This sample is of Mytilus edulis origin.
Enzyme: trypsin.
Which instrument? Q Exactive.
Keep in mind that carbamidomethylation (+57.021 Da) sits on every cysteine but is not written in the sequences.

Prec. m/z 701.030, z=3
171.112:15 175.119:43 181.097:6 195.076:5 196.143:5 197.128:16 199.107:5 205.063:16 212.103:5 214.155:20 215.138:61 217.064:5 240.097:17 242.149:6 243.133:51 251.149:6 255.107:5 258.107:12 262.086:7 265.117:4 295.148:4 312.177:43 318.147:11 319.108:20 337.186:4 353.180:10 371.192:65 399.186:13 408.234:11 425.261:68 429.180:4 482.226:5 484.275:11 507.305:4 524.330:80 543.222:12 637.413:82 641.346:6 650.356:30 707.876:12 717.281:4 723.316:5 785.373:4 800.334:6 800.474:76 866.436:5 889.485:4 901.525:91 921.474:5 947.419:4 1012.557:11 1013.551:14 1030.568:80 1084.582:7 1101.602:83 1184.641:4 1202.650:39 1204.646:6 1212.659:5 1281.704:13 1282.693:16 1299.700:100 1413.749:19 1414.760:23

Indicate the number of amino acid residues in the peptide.
Residues: 18.

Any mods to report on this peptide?
Yes, specifically oxidation on M6.

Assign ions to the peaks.
175.119 (y1+ +R) | 312.177 (y2+ +H) | 425.261 (y3+ +L) | 524.330 (y4+ +V) | 637.413 (y5+ +L) | 800.474 (y6+ +Y) | 901.525 (y7+ +T) | 1030.568 (y8+ +E) | 1101.602 (y9+ +A) | 1202.650 (y10+ +T) | 1299.700 (y11+ +P) | 650.356 (y11++) | 1413.749 (y12+ +N) | 243.133 (b2+ +LE) | 371.192 (b3+ +Q) | 484.275 (b4+ +I) | 295.148 (y2-NH3+) | 408.234 (y3-NH3+) | 507.305 (y4-NH3+) | 1012.557 (y8-H2O+) | 1084.582 (y9-NH3+) | 1184.641 (y10-H2O+) | 1281.704 (y11-H2O+) | 641.346 (y11-H2O++) | 353.180 (b3-H2O+) | 215.138 (a2+) | 171.112 (int. IG) | 181.097 (int. PT-H2O) | 199.107 (int. PT) | 205.063 (int. GM(+15.99)) | 212.103 (int. NP) | 214.155 (int. QI-CO) | 240.097 (int. EQ-H2O) | 242.149 (int. QI) | 251.149 (int. LH) | 258.107 (int. EQ) | 262.086 (int. M(+15.99)N) | 265.117 (int. TY) | 318.147 (int. IGM(+15.99)) | 319.108 (int. GM(+15.99)N) | 399.186 (int. PTAE) | 1414.760 (y12+ M+1)

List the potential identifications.
LEQIGM(+15.99)NPTAETYLVLHR
Estimated confidence: 0.99

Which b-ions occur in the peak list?
b2, b3 and b4.

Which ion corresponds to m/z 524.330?
The m/z 524.330 peak is y4+, meaning the last 4 residues (VLHR), charge 1+.

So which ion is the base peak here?
mz=1299.700; ion=y11+; description=the last 11 residues (PTAETYLVLHR), charge 1+

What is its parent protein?
NDRG1 (MEDL_17547, A0A8S3R4N5), residues 162 to 179.